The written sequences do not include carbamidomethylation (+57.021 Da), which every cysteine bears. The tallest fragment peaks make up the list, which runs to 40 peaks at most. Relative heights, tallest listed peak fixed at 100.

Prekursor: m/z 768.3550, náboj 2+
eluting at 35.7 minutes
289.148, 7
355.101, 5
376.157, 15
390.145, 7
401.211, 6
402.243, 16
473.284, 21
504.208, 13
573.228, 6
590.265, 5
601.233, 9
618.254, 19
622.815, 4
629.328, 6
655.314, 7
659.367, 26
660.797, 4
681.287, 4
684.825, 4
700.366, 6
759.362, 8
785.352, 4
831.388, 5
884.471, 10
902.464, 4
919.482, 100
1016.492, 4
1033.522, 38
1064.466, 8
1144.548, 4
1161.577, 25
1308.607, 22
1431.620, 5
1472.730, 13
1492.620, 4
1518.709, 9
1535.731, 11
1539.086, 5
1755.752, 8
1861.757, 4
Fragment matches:
401.21 → y3
629.33 → y5
700.37 → y6
884.47 → y8
759.36 → p-H2O++
Rank 1: QYMNDALALDPER (probable, 90%)
PTMs: none | Molecular formula: C65H102N18O23S | Monoisotopic mass: 1534.7086 Da | Mass error: -8.6 ppm | Share of listed intensity explained: 7% | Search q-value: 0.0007 | Species: Flavobacterium johnsoniae | Measured neutral mass: 1534.695 Da
Further peaks fit a co-eluting peptide: DIM(+15.99)QNPYWAINR, 2+, precursor 768.87. Ions: y3 402.24, y4 473.28, b5 618.25, y5 659.37, y7 919.48, y8 1033.52, y9 1161.58, y10 1308.61

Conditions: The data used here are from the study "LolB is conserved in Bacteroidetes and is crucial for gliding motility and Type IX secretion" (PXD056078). Species: Flavobacterium johnsoniae. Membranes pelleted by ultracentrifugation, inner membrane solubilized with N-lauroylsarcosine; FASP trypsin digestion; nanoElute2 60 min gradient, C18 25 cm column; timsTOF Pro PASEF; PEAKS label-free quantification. Proteins were digested with trypsin. Analysis was carried out on timsTOF Pro.